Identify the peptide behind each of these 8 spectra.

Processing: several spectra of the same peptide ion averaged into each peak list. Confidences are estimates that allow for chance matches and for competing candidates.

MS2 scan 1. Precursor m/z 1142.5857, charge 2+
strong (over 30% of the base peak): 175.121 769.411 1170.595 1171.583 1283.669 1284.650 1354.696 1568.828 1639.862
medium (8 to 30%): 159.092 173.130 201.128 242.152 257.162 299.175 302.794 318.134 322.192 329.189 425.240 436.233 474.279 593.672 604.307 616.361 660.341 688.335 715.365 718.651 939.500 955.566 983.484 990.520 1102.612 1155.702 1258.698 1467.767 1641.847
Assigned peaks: 173.130 -> internal TV-CO, 175.121 -> y1+, 201.128 -> internal TV, 318.134 -> b3+, 322.192 -> y2+, 436.233 -> y3+, 769.411 -> y6+, 939.500 -> y8+, 983.484 -> b10-H2O+, 1170.595 -> y10+, 1171.583 -> y10+ 13C, 1283.669 -> y11+, 1354.696 -> y12+, 1467.767 -> y13+, 1568.828 -> y14+, 1639.862 -> y15+
Likeliest peptide: TDTVN[Deamidated]LATIAIAC[Carbamidomethyl]AVGYLNFR
Confidence: firm, 99%
Matched intensity: 56% | Protein: Uncharacterized GST-like protein YibF (yibF, P0ACA1) | Position in protein: 148-168 | Taxon: Escherichia coli | Order not fixed by the main ion series: T1-T3, V4-L6, A12-C13, A14-V15, G16-L18

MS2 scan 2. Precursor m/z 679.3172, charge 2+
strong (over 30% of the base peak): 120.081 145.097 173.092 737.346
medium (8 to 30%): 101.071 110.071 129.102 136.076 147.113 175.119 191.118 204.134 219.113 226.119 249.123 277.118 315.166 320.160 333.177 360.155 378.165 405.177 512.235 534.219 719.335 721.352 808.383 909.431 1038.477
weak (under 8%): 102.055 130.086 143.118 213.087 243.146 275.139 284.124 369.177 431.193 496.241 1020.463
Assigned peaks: 101.071 -> imm Q, 102.055 -> imm E, 120.081 -> imm F, 129.102 -> y1-H2O+, 130.086 -> y1-NH3+, 136.076 -> imm Y, 145.097 -> a2+, 147.113 -> y1+, 173.092 -> b2+, 191.118 -> internal AF-CO, 204.134 -> y2+, 219.113 -> internal AF, 226.119 -> internal PQ, 249.123 -> internal FE-CO, 277.118 -> internal FE, 315.166 -> y3-H2O+, 320.160 -> b3+, 333.177 -> y3+, 360.155 -> internal FET-H2O, 369.177 -> y6++, 378.165 -> internal FET, 405.177 -> internal PQY[Oxidation], 431.193 -> b4-H2O+, 512.235 -> y4+, 534.219 -> internal PQY[Oxidation]E, 719.335 -> y6-H2O+, 737.346 -> y6+, 808.383 -> y7+, 909.431 -> y8+, 1020.463 -> y9-H2O+, 1038.477 -> y9+
Likeliest peptide: TAFETAPQY[Oxidation]EGK
Confidence: firm, 99%
Matched intensity: 88% | Protein: Ketol-acid reductoisomerase (NADP(+)) (ilvC, P05793) | Position in protein: 337-348 | Taxon: Escherichia coli | Order not fixed by the main ion series: T1-A2, P7-Q8

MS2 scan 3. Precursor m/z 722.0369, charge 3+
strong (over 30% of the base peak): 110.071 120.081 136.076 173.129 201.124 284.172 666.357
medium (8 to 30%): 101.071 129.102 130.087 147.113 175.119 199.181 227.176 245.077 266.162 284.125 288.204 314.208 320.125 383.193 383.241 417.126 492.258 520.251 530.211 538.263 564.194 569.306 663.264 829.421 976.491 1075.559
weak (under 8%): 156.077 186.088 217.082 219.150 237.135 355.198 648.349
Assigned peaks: 110.071 -> imm H, 120.081 -> imm F, 129.102 -> y1-H2O+, 130.087 -> y1-NH3+, 136.076 -> imm Y, 147.113 -> y1+, 173.129 -> a2+, 199.181 -> internal IL-CO, 201.124 -> b2+, 217.082 -> internal N[Deamidated]E-CO, 227.176 -> internal IL, 237.135 -> internal VH, 245.077 -> internal N[Deamidated]E, 266.162 -> y2-H2O+, 284.125 -> internal PGE, 284.172 -> y2+, 314.208 -> b3+, 320.125 -> internal GDF, 383.193 -> internal PGEV, 383.241 -> y3+, 417.126 -> internal N[Deamidated]EGD, 520.251 -> internal PGEVH, 569.306 -> y5+, 648.349 -> y6-H2O+, 666.357 -> y6+, 829.421 -> y7+, 976.491 -> y8+, 1075.559 -> y9+
Likeliest peptide: TVILN[Deamidated]EGDFVVFYPGEVHK
Confidence: firm, 99%
Matched intensity: 85% | Protein: Toxin-antitoxin biofilm protein TabA (tabA, P0AF96) | Position in protein: 111-129 | Taxon: Escherichia coli | Order not fixed by the main ion series: T1-V2, L4-V10, G15-E16

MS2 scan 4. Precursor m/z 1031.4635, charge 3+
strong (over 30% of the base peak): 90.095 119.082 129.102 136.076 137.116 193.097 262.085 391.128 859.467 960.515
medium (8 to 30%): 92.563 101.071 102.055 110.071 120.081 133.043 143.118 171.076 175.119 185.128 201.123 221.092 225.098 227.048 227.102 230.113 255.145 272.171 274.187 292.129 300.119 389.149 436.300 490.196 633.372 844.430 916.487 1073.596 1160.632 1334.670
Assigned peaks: 101.071 -> imm Q, 102.055 -> imm E, 110.071 -> imm H, 120.081 -> imm F, 133.043 -> imm C(cam), 175.119 -> y1+, 201.123 -> internal SL, 225.098 -> internal SH, 227.102 -> internal PE, 255.145 -> y2-NH3+, 262.085 -> b2+, 272.171 -> y2+, 389.149 -> internal C[Carbamidomethyl]EV, 391.128 -> b3+, 490.196 -> b4+, 633.372 -> y5+, 859.467 -> y7+, 960.515 -> y8+, 1073.596 -> y9+, 1160.632 -> y10+, 1334.670 -> y12+
Likeliest peptide: TC[Carbamidomethyl]EVAC[Carbamidomethyl]VVSHQEN[Deamidated]QDCASLTPETFLPR
Confidence: good, 90%
Matched intensity: 53% | Protein: Electron transport protein HydN (hydN, P0AAK4) | Position in protein: 17-43 | Taxon: Escherichia coli | Order not fixed by the main ion series: T1-C2, A5-D15, C16-A17, P21-E22, T23-L25

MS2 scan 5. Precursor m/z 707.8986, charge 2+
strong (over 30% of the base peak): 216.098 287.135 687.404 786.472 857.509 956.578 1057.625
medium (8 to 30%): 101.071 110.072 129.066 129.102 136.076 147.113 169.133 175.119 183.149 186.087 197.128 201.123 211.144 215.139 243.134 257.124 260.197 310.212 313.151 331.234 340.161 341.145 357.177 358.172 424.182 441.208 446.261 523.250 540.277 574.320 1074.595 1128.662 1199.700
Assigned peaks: 101.071 -> imm Q, 129.102 -> y1-H2O+, 147.113 -> y1+, 186.087 -> internal NA, 201.123 -> internal TV, 216.098 -> b2+, 257.124 -> internal NAA, 260.197 -> y2+, 287.135 -> b3+, 331.234 -> y3+, 340.161 -> b4-H2O+, 341.145 -> b4-NH3+, 357.177 -> internal IQD, 358.172 -> b4+, 441.208 -> b5-H2O+, 446.261 -> y4+, 540.277 -> b6-H2O+, 574.320 -> y5+, 687.404 -> y6+, 786.472 -> y7+, 857.509 -> y8+, 956.578 -> y9+, 1057.625 -> y10+, 1128.662 -> y11+, 1199.700 -> y12+
Likeliest peptide: TNAATVAVIQDALK
Confidence: firm, 99%
Matched intensity: 75% | Protein: Gamma-glutamyl phosphate reductase (proA, P07004) | Position in protein: 151-164 | Taxon: Escherichia coli | Order not fixed by the main ion series: T1-N2

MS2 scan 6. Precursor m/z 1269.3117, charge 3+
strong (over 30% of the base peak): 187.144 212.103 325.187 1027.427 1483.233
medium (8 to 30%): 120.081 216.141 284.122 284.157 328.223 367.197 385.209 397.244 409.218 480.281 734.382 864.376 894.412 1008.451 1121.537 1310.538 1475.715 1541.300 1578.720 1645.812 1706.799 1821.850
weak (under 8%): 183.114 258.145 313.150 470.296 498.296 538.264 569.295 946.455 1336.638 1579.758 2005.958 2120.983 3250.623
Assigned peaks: 120.081 -> imm F, 187.144 -> a2+, 328.223 -> b3+, 397.244 -> b4-H2O+, 409.218 -> y3+, 498.296 -> b5-H2O+, 538.264 -> y4+, 569.295 -> internal PLTAAD, 734.382 -> y6+, 894.412 -> y7+, 1008.451 -> y8+, 1121.537 -> y9+, 1336.638 -> y11+, 1483.233 -> y26++, 1645.812 -> y29++, 1821.850 -> y15+, 3250.623 -> b30-H2O+
Likeliest peptide: TIISTPN[Deamidated]LPLTAADLYDLADKLENTLNC[Carbamidomethyl]PVEFSR
Confidence: good, 90%
Matched intensity: 48% | Protein: D-allose kinase (alsK, P32718) | Position in protein: 81-114 | Taxon: Escherichia coli | Order not fixed by the main ion series: T1-I3, S4-T5, P6-L8, P9-A19, D20-E23, N24-T25, P29-V30, F32-R34

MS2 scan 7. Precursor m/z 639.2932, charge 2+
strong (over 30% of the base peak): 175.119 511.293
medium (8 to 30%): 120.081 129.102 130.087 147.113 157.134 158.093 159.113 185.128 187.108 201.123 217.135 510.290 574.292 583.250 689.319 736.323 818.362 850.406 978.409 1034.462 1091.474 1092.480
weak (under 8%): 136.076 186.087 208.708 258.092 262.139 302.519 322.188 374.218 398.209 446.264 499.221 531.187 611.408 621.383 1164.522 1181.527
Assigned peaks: 158.093 -> y1-NH3+, 159.113 -> a2+, 175.119 -> y1+, 187.108 -> b2+, 374.218 -> y4+, 574.292 -> y6+, 689.319 -> y7+, 818.362 -> y8+, 978.409 -> y9+, 1091.474 -> y10+, 1092.480 -> y10+ 13C
Likeliest peptide: SVLC[Carbamidomethyl]EDAEAAGR
Confidence: firm, 99%
Matched intensity: 32% | Order not fixed by the main ion series: S1-V2, A7-E8, A9-G11

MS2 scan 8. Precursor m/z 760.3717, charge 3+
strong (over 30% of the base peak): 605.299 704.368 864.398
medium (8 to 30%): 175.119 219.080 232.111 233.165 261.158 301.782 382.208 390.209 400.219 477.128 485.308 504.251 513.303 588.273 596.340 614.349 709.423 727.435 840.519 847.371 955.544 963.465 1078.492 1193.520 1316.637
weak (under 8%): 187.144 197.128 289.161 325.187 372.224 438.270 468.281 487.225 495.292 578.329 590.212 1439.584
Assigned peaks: 175.119 -> y1+, 289.161 -> y2+, 372.224 -> a5+, 382.208 -> b5-H2O+, 390.209 -> y3+, 400.219 -> b5+, 477.128 -> internal DMDD, 485.308 -> a6+, 487.225 -> y4-NH3+, 495.292 -> b6-H2O+, 504.251 -> y4+, 513.303 -> b6+, 588.273 -> y5-NH3+, 596.340 -> b7-H2O+, 605.299 -> y5+, 614.349 -> b7+, 704.368 -> y6+, 709.423 -> b8-H2O+, 727.435 -> b8+, 840.519 -> b9+, 847.371 -> y7-NH3+, 864.398 -> y7+, 955.544 -> b10+, 963.465 -> y8+, 1078.492 -> y9+, 1193.520 -> y10+, 1316.637 -> b13+, 1439.584 -> y12+
Likeliest peptide: TGIGAITLIDMDDVC[Carbamidomethyl]VTNTNR
Confidence: firm, 99%
Matched intensity: 81% | Protein: tRNA threonylcarbamoyladenosine dehydratase (tcdA, Q46927) | Position in protein: 52-72 | Taxon: Escherichia coli | Order not fixed by the main ion series: T1-A5

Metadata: The origin of the sample is Escherichia coli. Fragmentation type: HCD.